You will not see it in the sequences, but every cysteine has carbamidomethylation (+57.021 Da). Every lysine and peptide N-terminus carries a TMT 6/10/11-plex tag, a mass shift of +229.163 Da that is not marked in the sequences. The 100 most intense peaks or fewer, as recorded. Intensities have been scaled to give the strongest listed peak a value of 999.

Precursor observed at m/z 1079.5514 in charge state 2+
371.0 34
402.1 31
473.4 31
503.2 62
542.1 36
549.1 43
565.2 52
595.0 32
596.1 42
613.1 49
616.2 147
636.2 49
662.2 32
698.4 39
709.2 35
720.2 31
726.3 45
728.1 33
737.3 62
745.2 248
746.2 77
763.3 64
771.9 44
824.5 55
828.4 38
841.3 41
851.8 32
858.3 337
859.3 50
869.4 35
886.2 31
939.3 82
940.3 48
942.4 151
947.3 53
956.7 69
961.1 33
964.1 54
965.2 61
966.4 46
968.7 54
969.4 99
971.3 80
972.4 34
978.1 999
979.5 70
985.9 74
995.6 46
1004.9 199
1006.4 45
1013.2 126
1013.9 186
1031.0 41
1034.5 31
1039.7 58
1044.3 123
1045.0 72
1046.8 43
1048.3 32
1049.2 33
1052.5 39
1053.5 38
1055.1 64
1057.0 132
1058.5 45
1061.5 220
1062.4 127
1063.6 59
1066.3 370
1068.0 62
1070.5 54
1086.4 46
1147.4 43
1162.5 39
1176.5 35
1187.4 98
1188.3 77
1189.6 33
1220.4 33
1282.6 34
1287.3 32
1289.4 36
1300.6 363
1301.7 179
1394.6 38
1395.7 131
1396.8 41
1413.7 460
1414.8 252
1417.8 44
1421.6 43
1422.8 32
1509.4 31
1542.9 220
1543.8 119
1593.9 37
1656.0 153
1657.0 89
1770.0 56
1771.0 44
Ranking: {"ATYATSDFTLLELNNAAN": 0.99}
Molecular formula: C92[13C]4H149N22[15N]O33; Calculated mass: 2157.0793 Da; Intensity explained: 44%; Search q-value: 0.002; Precursor neutral mass: 2157.088 Da; Peptide ends: one end was not made by the enzyme
Interpreted peaks:
- y4-18, 371.0
- b2, 402.1
- y5, 503.2
- b3, 565.2
- y6, 616.2
- b4, 636.2
- b5, 737.3
- y7, 745.2
- y7 13C, 746.2
- b6, 824.5
- y8-17, 841.3
- y8, 858.3
- y8 13C, 859.3
- b7, 939.3
- b7 13C, 940.3
- y9, 971.3
- y9 13C, 972.4
- a8, 1058.5
- b8, 1086.4
- b9, 1187.4
- b9 13C, 1188.3
- b10-18, 1282.6
- b10, 1300.6
- b10 13C, 1301.7
- b11-18, 1395.7
- b11-18 13C, 1396.8
- b11, 1413.7
- b11 13C, 1414.8
- y13, 1421.6
- y13 13C, 1422.8
- b12, 1542.9
- b12 13C, 1543.8
- b13, 1656.0
- b13 13C, 1657.0
- b14, 1770.0
- b14 13C, 1771.0

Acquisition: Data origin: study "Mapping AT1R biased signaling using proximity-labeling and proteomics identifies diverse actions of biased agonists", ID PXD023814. Organism of origin: Homo sapiens. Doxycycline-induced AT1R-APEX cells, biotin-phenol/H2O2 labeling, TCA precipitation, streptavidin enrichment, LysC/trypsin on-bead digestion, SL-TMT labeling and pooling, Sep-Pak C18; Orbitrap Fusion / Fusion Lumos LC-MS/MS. Sample conditions: material: cells (streptavidin-enriched proximity-labeled proteins); genotype: doxycycline-inducible AT1R-APEX overexpression; extract: biotin-streptavidin enrichment; method: TMT multiplexed labeling, Orbitrap. The peptides result from digestion with trypsin. The data were collected using CID fragmentation. Fragment tolerance: 0.5 m/z.